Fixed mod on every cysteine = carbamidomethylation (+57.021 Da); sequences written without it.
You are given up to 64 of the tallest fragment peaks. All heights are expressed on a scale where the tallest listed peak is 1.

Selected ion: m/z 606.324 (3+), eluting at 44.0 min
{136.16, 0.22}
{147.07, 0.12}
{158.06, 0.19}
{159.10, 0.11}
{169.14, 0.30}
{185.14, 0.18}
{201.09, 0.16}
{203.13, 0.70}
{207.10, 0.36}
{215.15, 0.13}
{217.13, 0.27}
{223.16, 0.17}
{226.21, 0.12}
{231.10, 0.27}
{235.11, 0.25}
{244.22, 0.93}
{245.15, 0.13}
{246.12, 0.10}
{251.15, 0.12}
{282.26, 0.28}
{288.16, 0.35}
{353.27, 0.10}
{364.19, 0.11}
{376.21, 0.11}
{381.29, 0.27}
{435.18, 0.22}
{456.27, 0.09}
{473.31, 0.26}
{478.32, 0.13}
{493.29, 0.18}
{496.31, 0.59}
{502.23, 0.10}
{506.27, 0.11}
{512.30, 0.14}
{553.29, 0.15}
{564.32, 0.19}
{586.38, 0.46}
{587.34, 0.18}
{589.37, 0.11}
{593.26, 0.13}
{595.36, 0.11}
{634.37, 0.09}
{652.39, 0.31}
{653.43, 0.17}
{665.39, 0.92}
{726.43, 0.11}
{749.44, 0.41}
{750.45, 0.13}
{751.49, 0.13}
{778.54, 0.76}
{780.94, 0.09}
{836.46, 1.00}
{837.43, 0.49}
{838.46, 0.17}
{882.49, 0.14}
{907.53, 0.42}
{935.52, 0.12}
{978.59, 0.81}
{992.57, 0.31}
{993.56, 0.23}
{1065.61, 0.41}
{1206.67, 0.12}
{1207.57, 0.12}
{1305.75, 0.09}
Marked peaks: 147.07: y1 +K, 244.22: y2 +P, 473.31: y4 +ND, 586.38: y5 +L, 749.44: y6 +Y, 836.46: y7 +S, 935.52: y8 +V, 992.57: y9 +G, 1206.67: y11 +DV, 1305.75: y12 +V, 231.10: b2 +MV, 512.30: b5 +PAI, 726.43: b7 +VD, 882.49: b9 +VG, 226.21: y2-H2O, 456.27: y4-NH3, 381.29: b4-H2O, 778.54: b15-H2O++, 203.13: a2, 136.16: immonium Y, 587.34: y5 M+1, 750.45: y6 M+1, 837.43: y7 M+1, 993.56: y9 M+1
Assignment: MVPAIVDVGVSYLNDPK [near certain, 99%]
Bonds covered: 12 of 16; Taxon: Nitrosopumilus maritimus; Precursor neutral mass: 1815.950 Da

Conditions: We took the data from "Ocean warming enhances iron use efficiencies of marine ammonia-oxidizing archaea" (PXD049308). The origin of the sample is Nitrosopumilus maritimus SCM1. Digest: trypsin. Instrument of acquisition: Orbitrap Fusion. Fragment tolerance: 0.5 m/z.